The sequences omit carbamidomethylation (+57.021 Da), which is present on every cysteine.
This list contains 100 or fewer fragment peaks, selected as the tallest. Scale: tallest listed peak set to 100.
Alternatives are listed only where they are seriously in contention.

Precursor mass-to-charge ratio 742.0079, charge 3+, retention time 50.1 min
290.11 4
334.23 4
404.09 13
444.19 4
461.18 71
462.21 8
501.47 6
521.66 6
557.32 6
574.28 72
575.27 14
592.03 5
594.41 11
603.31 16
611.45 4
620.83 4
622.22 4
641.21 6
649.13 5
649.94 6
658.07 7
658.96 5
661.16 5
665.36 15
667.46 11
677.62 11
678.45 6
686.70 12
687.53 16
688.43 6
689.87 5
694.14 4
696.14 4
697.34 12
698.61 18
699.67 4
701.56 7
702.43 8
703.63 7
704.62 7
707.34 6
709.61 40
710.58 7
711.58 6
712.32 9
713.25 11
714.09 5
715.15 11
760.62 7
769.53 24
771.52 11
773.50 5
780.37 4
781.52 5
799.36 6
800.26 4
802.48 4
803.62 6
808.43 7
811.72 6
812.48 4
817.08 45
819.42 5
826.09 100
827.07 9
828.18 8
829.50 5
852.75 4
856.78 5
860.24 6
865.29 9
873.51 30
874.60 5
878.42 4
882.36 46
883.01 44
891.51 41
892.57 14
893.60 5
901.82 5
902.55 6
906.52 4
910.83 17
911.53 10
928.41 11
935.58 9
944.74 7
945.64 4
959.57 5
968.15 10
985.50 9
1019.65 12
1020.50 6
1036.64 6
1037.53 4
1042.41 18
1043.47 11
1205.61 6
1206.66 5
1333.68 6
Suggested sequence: HLCTEASEGGYQFGIIGNDR (99%)
Modifications: only the fixed ones | Elemental formula: C94H142N28O33S | Mass error: +0.2 ppm | Share of listed intensity explained: 59% | Observed mass: 2223.002 Da | Order not fixed by the main ion series: H1-E5, F13-G14, D19-R20
Fragment matches:
290.11 y2
404.09 y3
461.18 y4
462.21 y4 M+1
521.66 b10++
574.28 y5
575.27 y5 M+1
592.03 y10++
594.41 b11-H2O++
603.31 b11++
641.21 b5
667.46 b12++
687.53 y6
688.43 y6 M+1
712.32 b6
713.25 y13++
769.53 b14++
799.36 b7
817.08 b15-H2O++
826.09 b15++
873.51 b16-H2O++ or y8-H2O
882.36 b16++
891.51 y8
892.57 y8 M+1
910.83 b17++
928.41 b8
968.15 b18++
985.50 b9
1019.65 y9
1020.50 y9 M+1
1042.41 b10
1043.47 b10 M+1
1205.61 b11
1206.66 b11 M+1
1333.68 b12

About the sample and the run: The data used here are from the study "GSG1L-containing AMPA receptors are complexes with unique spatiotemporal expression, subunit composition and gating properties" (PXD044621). In terms of species, the sample is from Rattus norvegicus. Sample conditions: material: brain membranes; extract: affinity purified protein complexes, in-gel tryptic digest. Digestion: trypsin. The data come from LTQ Orbitrap Elite. The fragment scans are low resolution (about ±0.5 m/z).